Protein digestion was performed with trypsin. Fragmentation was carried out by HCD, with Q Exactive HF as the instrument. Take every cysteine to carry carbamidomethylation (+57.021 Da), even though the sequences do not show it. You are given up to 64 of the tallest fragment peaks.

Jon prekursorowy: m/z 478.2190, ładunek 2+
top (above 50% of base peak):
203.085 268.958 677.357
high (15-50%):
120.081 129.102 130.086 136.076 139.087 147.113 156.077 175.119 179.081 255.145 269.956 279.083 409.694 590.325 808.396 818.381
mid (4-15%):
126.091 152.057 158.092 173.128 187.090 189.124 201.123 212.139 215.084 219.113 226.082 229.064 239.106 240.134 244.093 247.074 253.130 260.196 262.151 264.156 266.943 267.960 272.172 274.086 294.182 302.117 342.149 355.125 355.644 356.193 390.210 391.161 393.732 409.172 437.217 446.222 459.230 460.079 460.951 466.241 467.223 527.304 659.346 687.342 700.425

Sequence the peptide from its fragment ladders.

The precursor at m/z 478.2190, charge 2+, has a neutral mass of 954.423 Da.

Reading from the C-terminal end, the y series starts at water plus a proton (19.018):
y1 175.119: +156.101 = R
y2 262.151: +87.032 = S
y3 390.210: +128.059 = Q
y5 590.325: +200.115 = tentatively L/I + S, or T + V, order unknown
y6 677.357: +87.032 = S
y7 808.396: +131.039 = M
MH+ exceeds the last y ion by 147.03, corresponding to M(+15.99)

That gives M[Oxidation]MS<gap 200.115>QSR; these steps do not settle the rest.

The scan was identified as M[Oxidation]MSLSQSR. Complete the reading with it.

200.115 Da is LS, whose residues add up to 200.116.
Peptide mass: 954.426 Da (calculated).

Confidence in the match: 95%
Fragment assignments: y1-NH3 at 158.092, y1 at 175.119, b2-CH4SO at 215.084, y2 at 262.151, b2 at 279.083, b3-CH4SO at 302.117, y3 at 390.210, precursor-CH4SO^2 at 446.222, y4-H2O at 459.230, y5 at 590.325, y6-H2O at 659.346, y6 at 677.357, y7 at 808.396